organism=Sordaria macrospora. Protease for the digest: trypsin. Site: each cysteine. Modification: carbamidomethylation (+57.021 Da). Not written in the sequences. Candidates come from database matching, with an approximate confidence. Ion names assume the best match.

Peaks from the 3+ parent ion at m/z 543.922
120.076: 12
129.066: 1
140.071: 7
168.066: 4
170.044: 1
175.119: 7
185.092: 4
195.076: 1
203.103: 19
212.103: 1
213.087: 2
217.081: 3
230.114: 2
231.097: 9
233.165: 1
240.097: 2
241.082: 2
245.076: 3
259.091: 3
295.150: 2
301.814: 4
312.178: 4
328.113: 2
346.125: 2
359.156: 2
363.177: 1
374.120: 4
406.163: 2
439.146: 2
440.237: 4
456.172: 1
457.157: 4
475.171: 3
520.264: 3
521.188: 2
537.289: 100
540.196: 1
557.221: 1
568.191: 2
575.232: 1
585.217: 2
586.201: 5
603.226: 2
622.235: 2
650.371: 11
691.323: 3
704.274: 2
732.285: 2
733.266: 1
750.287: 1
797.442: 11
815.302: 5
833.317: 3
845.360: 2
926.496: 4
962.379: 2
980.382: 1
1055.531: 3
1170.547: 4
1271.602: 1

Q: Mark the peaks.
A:
- y1+ +R, 175.119
- y2+ +H, 312.178
- y3+ +Q, 440.237
- y4+ +P, 537.289
- y5+ +I, 650.371
- y6+ +F, 797.442
- y8+ +EE, 1055.531
- y9+ +D, 1170.547
- y10+ +T, 1271.602
- b2+ +TE, 231.097
- b3+ +Q, 359.156
- b5+ +TD, 575.232
- b6+ +E, 704.274
- b7+ +E, 833.317
- b8+ +F, 980.382
- y2-NH3+, 295.150
- y4-NH3+, 520.264
- y11-H2O++, 691.323
- b2-H2O+, 213.087
- b5-H2O+, 557.221
- b7-H2O+, 815.302
- b8-H2O+, 962.379
- a2+, 203.103
- internal-QT-H2O, 212.103
- internal-TD, 217.081
- internal-QT, 230.114
- internal-EE-H2O, 241.082
- internal-DE, 245.076
- internal-EE, 259.091
- internal-TDE-H2O, 328.113
- internal-TDE, 346.125
- internal-PQH, 363.177
- internal-DEE, 374.120
- internal-EEF, 406.163
- internal-TDEE, 475.171
- internal-DEEF, 521.188

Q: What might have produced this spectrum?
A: TEQTDEEFIPQHR (99%)

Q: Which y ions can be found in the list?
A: y1, y2, y3, y4, y5, y6, y8, y9 and y10.

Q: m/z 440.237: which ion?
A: mz=440.237; ion=y3+; description=the last 3 residues (QHR), charge 1+